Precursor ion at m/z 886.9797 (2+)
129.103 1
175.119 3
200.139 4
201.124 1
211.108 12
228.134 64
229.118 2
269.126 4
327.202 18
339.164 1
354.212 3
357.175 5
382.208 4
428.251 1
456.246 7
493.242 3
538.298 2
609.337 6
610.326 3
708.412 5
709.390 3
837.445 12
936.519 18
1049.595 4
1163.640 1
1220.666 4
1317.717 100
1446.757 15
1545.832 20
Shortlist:
1. VQVEPGNIVEVASYIR | high
Modified residues: none
Elemental formula: C79H129N21O25
Theoretical neutral mass: 1771.9468 Da
Mass error: -1.1 ppm
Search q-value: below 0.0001
Organism: Nitrososphaera viennensis
Neutral mass: 1771.945 Da
Residues whose order the peaks leave open: V1-Q2, S13-I15
Marked peaks:
175.12  y1
538.30  y4
609.34  y5
708.41  y6
1049.60  y9
1163.64  y10
1220.67  y11
1317.72  y12
1446.76  y13
1545.83  y14
228.13  b2
327.20  b3
456.25  b4
610.33  b6
837.45  b8
936.52  b9
211.11  b2-NH3
200.14  a2
428.25  a4
201.12  int(VE-CO)
229.12  int(VE)
269.13  int(PGN)
339.16  int(QVE-H2O)
357.18  int(QVE)
382.21  int(PGNI)

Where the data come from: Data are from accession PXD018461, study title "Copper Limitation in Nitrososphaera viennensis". Sample origin: Nitrososphaera viennensis EN76. The sample: strain: EN76; material: cells; treatment: copper limitation (TETA chelator); time: 13 days; extract: TRIzol protein extract. Peptides were produced with trypsin as the protease. Analysis was carried out on Q Exactive Plus. Processing: isotope clusters collapsed and converted to charge 1; other peaks left as measured.